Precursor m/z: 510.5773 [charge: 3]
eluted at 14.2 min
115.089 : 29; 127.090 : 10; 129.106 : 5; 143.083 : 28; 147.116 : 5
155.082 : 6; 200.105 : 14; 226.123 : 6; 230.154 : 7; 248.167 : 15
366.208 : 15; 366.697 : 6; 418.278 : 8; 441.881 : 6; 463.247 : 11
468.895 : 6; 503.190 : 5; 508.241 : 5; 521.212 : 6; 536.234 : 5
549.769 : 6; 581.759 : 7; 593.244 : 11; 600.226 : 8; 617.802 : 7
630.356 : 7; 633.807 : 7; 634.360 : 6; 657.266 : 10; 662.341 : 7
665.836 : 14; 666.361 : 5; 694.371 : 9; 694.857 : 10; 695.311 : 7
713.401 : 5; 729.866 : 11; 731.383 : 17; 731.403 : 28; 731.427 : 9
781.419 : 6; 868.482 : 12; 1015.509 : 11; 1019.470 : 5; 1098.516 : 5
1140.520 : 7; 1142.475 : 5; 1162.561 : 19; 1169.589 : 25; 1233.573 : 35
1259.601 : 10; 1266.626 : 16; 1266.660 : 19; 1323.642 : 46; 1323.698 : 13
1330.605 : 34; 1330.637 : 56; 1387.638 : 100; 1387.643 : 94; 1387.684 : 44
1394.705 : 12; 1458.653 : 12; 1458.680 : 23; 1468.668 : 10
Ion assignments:
- y1 +K, 147.12
- y2 +T, 248.17
- y4 +AV, 418.28
- y6 +SE, 634.36
- y7 +P, 731.40
- y7^2, 366.21
- y8 +H, 868.48
- y9 +M(ox), 1015.51
- y9^2, 508.24
- y10 +M(ox), 1162.56
- y10^2, 581.76
- y11 +A, 1233.57
- y12 +P, 1330.61
- y12^2, 665.84
- y13 +G, 1387.64
- y14 +A, 1458.68
- y14^2, 729.87
- b2 +AA, 143.08
- b3 +G, 200.11
- y1-H2O, 129.11
- y2-H2O, 230.15
- y7-H2O, 713.40
- y10-CH4SO^2, 549.77
- y11-CH4SO, 1169.59
- y12-CH4SO, 1266.63
- y14-CH4SO, 1394.71
- a2, 115.09
- internal-GP-CO, 127.09
- internal-GP, 155.08
- internal-AGP, 226.12
- internal-AM(ox)M(ox)H, 503.19
Assignment: AAGPAM(ox)M(ox)HPSEAVTK
Est. probability: 99%
Molecular formula: C63H104N18O22S2; Calculated mass: 1528.7014 Da; Precursor mass error: +5.7 ppm; Cleavages seen: 12 of 14; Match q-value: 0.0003; Observed mass: 1528.710 Da; Order not shown by the fragments: S10-E11, A12-V13

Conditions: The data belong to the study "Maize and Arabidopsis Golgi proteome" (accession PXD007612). Species listed for the study: Arabidopsis thaliana and Zea mays. Enzyme: trypsin. Measurements were performed with TripleTOF 5600 as the instrument.